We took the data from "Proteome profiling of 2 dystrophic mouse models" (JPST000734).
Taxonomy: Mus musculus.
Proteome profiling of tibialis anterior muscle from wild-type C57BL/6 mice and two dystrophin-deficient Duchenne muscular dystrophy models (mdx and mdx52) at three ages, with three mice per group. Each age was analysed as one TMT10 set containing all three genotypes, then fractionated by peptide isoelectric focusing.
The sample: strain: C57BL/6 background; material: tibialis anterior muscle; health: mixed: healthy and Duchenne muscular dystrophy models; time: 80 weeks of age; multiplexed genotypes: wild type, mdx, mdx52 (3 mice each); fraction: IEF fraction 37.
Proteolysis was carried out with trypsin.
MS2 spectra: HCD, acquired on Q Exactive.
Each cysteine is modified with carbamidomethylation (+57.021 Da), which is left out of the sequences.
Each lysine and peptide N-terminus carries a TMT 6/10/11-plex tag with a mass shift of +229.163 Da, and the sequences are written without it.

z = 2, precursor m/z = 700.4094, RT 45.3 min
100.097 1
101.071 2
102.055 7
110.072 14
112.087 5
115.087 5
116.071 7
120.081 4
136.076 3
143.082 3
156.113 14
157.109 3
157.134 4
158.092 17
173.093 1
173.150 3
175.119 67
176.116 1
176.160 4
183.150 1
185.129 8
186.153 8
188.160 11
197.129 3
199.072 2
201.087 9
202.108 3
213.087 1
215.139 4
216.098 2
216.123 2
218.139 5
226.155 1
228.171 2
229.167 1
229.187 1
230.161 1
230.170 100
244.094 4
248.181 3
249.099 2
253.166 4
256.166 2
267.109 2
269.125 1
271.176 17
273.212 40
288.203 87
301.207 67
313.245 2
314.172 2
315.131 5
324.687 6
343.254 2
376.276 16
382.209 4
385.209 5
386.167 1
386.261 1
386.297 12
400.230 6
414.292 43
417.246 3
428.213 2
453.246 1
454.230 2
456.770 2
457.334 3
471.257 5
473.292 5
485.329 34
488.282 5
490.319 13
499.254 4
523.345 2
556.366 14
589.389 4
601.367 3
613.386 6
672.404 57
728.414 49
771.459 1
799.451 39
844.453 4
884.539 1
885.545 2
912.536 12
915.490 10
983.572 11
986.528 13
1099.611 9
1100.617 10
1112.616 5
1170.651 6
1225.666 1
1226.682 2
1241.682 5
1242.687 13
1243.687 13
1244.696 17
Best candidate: ALAAGDAIAEIR
Probability correct: 0.99
Modifications: only the fixed ones; Elemental formula: C58[13C]4H107N16[15N]O19; Calculated mass: 1398.8034 Da; Precursor mass error: +0.6 ppm; Cleavages seen: 11 of 11; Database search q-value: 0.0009; Order not fixed by the main ion series: none
Fragment assignments: {"230.170": "tag ion", "288.203": "y2", "175.119": "y1", "301.207": "b1", "672.404": "y6", "728.414": "b6", "414.292": "b2", "273.212": "a1", "799.451": "b7", "485.329": "b3", "271.176": "y2-NH3", "158.092": "y1-NH3", "556.366": "b4", "986.528": "y10", "386.297": "a2", "912.536": "b8", "983.572": "b9", "1100.617": "y11 13C", "915.490": "y9", "1099.611": "y11", "201.087": "AE internal", "185.129": "LA internal", "102.055": "Imm-E", "613.386": "b5", "488.282": "y4", "112.087": "Imm-R-NH3", "471.257": "y4-NH3", "115.087": "AA-CO internal", "1112.616": "b10", "315.131": "AAGD internal", "385.209": "AIAE internal", "244.094": "AGD internal", "844.453": "y8", "157.134": "LA-CO internal", "457.334": "a3", "157.109": "y1-H2O", "417.246": "y3", "143.082": "AA internal", "601.367": "y5", "314.172": "IAE internal", "256.166": "LAA internal", "884.539": "a8", "771.459": "a7", "173.093": "AE-CO internal"}